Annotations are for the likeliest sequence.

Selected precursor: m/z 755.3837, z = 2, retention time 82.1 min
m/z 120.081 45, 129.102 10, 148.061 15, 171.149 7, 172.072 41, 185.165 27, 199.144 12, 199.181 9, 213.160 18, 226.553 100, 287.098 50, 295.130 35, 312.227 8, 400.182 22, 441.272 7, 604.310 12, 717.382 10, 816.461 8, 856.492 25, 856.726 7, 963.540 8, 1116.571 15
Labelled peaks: b3 at 287.098; Imm-F at 120.081; b2 at 172.072; y2 at 295.130; internal-LV-CO at 185.165; b4 at 400.182; internal-LV at 213.160; b10 at 1116.571; y1 at 148.061; internal-DILV at 441.272
Possible sequences:
  NGDILVDNKFVFE (prob. 0.99)
PTMs: none; Monoisotopic mass: 1508.7511 Da; Precursor mass error: +1.2 ppm; Intensity explained: 56%; Cleavages seen: 6 of 12; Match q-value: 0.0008; Precursor neutral mass: 1508.753 Da

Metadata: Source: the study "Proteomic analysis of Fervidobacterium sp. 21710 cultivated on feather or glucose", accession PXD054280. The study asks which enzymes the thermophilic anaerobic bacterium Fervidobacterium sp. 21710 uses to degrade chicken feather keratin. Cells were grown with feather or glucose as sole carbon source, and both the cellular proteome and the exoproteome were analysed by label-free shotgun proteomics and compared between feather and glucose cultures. Experimental condition: organism: Fervidobacterium sp; strain: DSM 21710; genome: CP126500. Enzyme used for proteolysis: trypsin. The peptides were measured on Orbitrap Exploris 480.